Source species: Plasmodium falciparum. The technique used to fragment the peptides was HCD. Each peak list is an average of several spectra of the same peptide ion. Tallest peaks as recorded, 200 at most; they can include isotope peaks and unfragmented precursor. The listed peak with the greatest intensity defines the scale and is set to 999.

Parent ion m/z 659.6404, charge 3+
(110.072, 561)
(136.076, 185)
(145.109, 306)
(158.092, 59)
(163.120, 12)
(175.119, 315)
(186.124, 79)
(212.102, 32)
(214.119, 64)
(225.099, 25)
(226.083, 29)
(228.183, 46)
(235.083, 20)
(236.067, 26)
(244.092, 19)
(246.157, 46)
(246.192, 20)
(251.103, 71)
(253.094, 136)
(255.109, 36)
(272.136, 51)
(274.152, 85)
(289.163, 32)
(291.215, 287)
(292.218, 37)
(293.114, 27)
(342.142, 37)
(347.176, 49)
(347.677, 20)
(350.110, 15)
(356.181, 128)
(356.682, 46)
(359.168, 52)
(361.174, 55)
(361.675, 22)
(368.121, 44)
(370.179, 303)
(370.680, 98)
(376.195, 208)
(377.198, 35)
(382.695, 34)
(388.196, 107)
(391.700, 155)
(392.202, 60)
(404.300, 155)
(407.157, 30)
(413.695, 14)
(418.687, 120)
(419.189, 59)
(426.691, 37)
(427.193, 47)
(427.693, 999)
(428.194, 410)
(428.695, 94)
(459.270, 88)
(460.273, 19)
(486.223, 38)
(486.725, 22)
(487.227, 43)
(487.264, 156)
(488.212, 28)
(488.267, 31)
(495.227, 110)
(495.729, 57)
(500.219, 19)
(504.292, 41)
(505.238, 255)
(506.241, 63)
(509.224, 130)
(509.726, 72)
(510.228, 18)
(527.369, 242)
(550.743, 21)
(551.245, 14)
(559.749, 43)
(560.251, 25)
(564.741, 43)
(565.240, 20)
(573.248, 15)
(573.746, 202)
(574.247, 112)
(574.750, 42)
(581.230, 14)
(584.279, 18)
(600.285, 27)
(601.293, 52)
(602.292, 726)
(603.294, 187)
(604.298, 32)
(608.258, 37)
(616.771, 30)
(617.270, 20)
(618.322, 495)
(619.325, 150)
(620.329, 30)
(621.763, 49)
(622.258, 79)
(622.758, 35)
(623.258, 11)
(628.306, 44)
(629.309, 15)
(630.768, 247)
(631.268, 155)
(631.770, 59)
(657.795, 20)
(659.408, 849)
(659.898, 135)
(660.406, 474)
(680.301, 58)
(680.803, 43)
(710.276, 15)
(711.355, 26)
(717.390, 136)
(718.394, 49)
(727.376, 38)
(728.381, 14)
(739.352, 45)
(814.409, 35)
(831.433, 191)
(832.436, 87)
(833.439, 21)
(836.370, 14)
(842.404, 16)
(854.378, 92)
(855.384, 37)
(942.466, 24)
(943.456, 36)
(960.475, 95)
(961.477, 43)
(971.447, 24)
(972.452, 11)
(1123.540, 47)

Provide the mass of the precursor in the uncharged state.
1975.899 Da, which is the difference m/z − 1.00728 multiplied by 3.

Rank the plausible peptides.
[iTRAQ4plex]-ENVDHDYENVIESNR
How sure: 0.99

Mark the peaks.
110.07 H immonium | 136.08 Y immonium | 145.11 cleaved tag | 158.09 y1-NH3 | 175.12 y1 | 186.12 internal-NV-CO | 214.12 internal-NV | 225.10 internal-DH-CO | 226.08 internal-EN-H2O | 244.09 internal-EN | 246.16 a1 | 253.09 internal-DH | 272.14 y2-NH3 | 274.15 b1 | 289.16 y2 | 293.11 internal-YE | 359.17 y3-NH3 | 361.17 b5-H2O^2 | 361.68 b5-H2O^2 isotope | 368.12 internal-DHD | 370.18 b5^2 | 370.68 b5^2 isotope | 376.20 y3 | 377.20 y3 isotope | 388.20 b2 | 407.16 internal-YEN | 418.69 b6-H2O^2 | 419.19 b6-H2O^2 isotope | 427.69 b6^2 | 428.19 b6^2 isotope | 428.70 b6^2 2nd isotope | 459.27 a3 | 460.27 a3 isotope | 487.23 y4-H2O | 487.26 b3 | 488.21 y4-NH3 | 488.27 b3 isotope | 500.22 b7-H2O^2 | 505.24 y4 | 506.24 y4 isotope | 509.22 b7^2 | 509.73 b7^2 isotope | 510.23 b7^2 2nd isotope | 564.74 b8-H2O^2 | 565.24 b8-H2O^2 isotope | 573.75 b8^2 | 574.25 b8^2 isotope | 574.75 b8^2 2nd isotope | 584.28 b4-H2O | 601.29 y5-NH3 | 602.29 b4 | 603.29 b4 isotope | 604.30 b4 2nd isotope | 618.32 y5 | 619.33 y5 isotope | 620.33 y5 2nd isotope | 621.76 b9-H2O^2 | 622.26 b9-NH3^2 | 622.76 b9-NH3^2 isotope | 623.26 b9-NH3^2 2nd isotope | 630.77 b9^2 | 631.27 b9^2 isotope | 631.77 b9^2 2nd isotope | 680.30 b10^2 | 680.80 b10^2 isotope | 711.36 a5 | 717.39 y6 | 718.39 y6 isotope | 739.35 b5 | 814.41 y7-NH3 | 831.43 y7 | 832.44 y7 isotope | 833.44 y7 2nd isotope | 836.37 b6-H2O | 854.38 b6 | 855.38 b6 isotope | 942.47 y8-H2O | 943.46 y8-NH3 | 960.48 y8 | 961.48 y8 isotope | 1123.54 y9

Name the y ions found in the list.
y1, y2, y3, y4, y5, y6, y7, y8 and y9.

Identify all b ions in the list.
b1, b2, b3, b4, b5, b6, b7, b8, b9 and b10.

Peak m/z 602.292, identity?
It is b4 at m/z 602.292: the first 4 residues (ENVD), charge 1+.